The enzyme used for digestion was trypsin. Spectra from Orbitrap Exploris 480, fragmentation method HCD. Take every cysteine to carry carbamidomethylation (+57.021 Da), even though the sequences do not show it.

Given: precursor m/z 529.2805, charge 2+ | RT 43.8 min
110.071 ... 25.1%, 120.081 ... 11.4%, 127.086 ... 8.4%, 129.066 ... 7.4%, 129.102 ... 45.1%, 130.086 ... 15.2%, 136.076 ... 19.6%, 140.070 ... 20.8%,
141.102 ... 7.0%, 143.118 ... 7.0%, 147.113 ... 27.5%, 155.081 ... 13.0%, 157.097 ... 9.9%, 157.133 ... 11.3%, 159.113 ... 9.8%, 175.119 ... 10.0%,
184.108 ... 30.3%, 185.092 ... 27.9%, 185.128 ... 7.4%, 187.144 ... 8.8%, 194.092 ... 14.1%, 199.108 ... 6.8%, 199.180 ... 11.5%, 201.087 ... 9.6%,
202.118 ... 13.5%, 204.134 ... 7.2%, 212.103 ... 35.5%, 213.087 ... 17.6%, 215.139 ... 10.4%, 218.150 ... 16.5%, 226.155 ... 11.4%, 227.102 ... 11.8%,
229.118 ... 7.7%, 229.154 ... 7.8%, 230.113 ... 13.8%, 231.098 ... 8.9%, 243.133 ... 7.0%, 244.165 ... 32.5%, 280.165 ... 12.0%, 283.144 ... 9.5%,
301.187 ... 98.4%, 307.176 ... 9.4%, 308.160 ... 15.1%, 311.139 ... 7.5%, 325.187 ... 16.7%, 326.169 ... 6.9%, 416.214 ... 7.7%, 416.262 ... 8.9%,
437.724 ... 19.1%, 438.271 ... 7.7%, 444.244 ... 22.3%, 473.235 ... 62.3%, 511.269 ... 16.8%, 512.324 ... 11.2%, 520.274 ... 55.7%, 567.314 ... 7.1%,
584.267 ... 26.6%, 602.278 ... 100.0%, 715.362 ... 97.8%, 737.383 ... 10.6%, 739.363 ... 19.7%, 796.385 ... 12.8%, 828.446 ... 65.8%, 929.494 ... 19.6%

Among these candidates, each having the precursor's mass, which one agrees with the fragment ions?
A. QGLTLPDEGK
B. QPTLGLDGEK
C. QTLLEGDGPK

Best fit: C
b and y ions matched to peaks: 3 for A, 2 for B and 10 for C.

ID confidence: 99%
Annotation:
- 127.086: internal-GP-CO
- 129.102: y1-H2O
- 130.086: y1-NH3
- 147.113: y1
- 155.081: internal-GP
- 187.144: internal-TL-CO
- 202.118: a2
- 212.103: b2-H2O
- 213.087: b2-NH3
- 215.139: internal-TL
- 226.155: y2-H2O
- 230.113: b2
- 243.133: internal-LE
- 244.165: y2
- 301.187: y3
- 325.187: b3-H2O
- 326.169: b3-NH3
- 416.214: y4
- 438.271: b4-H2O
- 473.235: y5
- 520.274: p-H2O²⁺
- 567.314: b5-H2O
- 584.267: y6-H2O
- 602.278: y6
- 715.362: y7
- 739.363: b7-H2O
- 796.385: b8-H2O
- 828.446: y8
- 929.494: y9